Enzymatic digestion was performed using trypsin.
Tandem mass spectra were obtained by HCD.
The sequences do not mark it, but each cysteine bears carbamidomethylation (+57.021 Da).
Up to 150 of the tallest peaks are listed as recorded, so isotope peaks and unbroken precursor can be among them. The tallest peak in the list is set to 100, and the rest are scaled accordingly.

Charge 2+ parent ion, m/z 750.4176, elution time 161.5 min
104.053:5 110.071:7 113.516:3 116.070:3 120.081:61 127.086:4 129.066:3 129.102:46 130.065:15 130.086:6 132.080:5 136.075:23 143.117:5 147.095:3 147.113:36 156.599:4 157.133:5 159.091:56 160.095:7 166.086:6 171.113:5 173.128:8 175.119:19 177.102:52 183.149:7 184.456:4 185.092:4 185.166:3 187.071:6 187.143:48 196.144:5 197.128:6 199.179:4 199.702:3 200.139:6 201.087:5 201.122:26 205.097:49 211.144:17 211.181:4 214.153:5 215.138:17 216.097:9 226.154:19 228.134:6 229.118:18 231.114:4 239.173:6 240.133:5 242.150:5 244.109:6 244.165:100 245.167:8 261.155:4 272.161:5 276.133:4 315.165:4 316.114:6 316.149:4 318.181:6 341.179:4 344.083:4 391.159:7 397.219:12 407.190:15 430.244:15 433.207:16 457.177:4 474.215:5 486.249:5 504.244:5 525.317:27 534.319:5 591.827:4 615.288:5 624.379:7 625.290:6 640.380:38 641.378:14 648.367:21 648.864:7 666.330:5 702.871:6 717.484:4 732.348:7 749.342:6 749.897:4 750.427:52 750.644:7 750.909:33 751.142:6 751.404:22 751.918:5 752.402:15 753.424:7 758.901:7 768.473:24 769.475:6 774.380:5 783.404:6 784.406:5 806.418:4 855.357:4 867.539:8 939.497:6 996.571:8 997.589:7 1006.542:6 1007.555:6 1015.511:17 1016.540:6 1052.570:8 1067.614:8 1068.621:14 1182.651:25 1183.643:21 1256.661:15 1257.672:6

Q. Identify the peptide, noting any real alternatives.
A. GFLDAEVKPLWPK - 99%

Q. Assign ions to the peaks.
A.
120.081,imm(F)
129.102,y1-H2O
130.086,y1-NH3
147.113,y1
159.091,imm(W)
160.095,imm(W) 13C
177.102,a2
183.149,int. PL-CO
187.071,int. DA
201.087,int. AE
201.122,int. LD-CO
205.097,b2
211.144,int. PL
226.154,y2-H2O
229.118,int. LD
244.165,y2
245.167,y2 13C
316.114,int. DAE
318.181,b3
397.219,int. PLW
430.244,y3
433.207,b4
504.244,b5
525.317,y9-H2O++
534.319,y9++
591.827,y10++
640.380,y5
641.378,y5 13C
648.367,y11++
648.864,y11++ 13C
732.348,b7
768.473,y6
769.475,y6 13C
867.539,y7
939.497,b9-H2O
996.571,y8
1052.570,b10-H2O
1067.614,y9
1182.651,y10
1256.661,b11
1257.672,b11 13C

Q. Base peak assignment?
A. m/z 244.165 = y2; the last 2 residues (PK), charge 1+.

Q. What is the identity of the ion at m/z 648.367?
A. At m/z 648.367: y11++, corresponding to the last 11 residues (LDAEVKPLWPK), charge 2+.

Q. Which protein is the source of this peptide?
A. Ubinuclein-1 (UBN1, Q9NPG3), residues 551 to 563.